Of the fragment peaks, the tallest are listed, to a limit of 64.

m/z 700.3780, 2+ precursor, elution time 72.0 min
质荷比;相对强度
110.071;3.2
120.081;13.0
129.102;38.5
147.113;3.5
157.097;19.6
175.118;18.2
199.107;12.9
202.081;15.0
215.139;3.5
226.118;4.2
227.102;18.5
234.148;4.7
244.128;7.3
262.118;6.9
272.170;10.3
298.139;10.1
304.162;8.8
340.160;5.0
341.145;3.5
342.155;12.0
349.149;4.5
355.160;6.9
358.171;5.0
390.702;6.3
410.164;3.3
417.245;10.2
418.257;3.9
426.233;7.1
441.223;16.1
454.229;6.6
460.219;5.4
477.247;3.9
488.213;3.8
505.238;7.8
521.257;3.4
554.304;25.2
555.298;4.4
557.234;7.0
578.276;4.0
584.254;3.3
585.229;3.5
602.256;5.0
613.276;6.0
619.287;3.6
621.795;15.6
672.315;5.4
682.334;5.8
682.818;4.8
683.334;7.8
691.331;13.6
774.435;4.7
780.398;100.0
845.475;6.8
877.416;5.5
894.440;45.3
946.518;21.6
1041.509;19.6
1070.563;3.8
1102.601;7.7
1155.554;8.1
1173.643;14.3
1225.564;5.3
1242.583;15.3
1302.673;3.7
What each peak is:
175.118  y1
304.162  y2
774.435  y7
845.475  y8
1102.601  y10
1173.643  y11
227.102  b2
298.139  b3
426.233  b4
199.107  a2
Candidate: EPAKEAAKIASER 90%; PEAKEAAKIASER 10%
The order of two neighbouring residues is in doubt.
Mods: none
Molecular formula: C59H102N18O21
Theoretical neutral mass: 1398.7467 Da
Share of listed intensity explained: 16%
Neutral mass: 1398.741 Da
Residues whose order the peaks leave open: E1-P2, A7-S11

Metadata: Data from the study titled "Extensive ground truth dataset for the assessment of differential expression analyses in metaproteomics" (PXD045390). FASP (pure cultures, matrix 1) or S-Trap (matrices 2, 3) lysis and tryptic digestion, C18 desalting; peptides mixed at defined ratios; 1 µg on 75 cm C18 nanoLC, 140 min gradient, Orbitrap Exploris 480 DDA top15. The protease used was trypsin. Mass spectrometer Orbitrap Exploris 480, fragmentation HCD.